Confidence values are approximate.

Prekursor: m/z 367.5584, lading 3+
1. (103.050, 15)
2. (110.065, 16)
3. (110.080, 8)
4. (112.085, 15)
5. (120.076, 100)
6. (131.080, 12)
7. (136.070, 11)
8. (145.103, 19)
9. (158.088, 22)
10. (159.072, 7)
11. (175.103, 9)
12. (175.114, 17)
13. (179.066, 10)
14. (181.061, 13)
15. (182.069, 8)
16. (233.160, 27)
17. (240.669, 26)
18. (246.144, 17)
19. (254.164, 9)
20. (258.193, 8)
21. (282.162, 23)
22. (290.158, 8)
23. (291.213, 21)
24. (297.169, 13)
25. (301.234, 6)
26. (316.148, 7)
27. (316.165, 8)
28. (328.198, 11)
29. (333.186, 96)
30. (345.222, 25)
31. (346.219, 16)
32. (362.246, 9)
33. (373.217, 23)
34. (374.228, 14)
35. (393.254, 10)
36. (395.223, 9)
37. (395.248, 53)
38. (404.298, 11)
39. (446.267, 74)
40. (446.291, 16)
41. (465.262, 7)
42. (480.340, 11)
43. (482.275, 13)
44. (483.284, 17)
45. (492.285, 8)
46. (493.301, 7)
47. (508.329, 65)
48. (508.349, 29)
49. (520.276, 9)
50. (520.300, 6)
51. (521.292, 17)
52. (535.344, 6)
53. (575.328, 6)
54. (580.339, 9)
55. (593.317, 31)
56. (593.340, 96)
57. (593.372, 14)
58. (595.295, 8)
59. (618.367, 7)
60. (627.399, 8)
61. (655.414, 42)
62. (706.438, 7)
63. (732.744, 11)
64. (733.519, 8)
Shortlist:
1. [+144.1021]-HLIFLSAR (90%)
Theoretical neutral mass: 1099.6624 Da
Matched intensity: 43%
Bonds covered: 6 of 7
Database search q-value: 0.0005
Order taken from the database: S6-A7
Peaks accounted for:
- y1+, 175.114
- y3+, 333.186
- y4+, 446.267
- y5+, 593.340
- y5++, 297.169
- y6+, 706.438
- b1+, 282.162
- b2+, 395.248
- b3+, 508.329
- b4+, 655.414
- b4++, 328.198
- y3-NH3+, 316.165
- y5-H2O+, 575.328
- a3+, 480.340
- imm(R-NH3), 112.085

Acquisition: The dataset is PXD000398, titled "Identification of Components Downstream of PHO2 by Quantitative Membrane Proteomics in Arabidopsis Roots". Sample origin: Arabidopsis thaliana. The study searched for proteins downstream of the ubiquitin-conjugating enzyme PHO2 in Arabidopsis roots. It used iTRAQ-labelled quantitative membrane proteomics, comparing wild type and the pho2 mutant under two phosphate growth conditions, with SCX-fractionated replicate sets. Experimental condition: material: root; fraction: SCX fraction 48. enzyme=trypsin. These spectra were measured on TripleTOF 5600.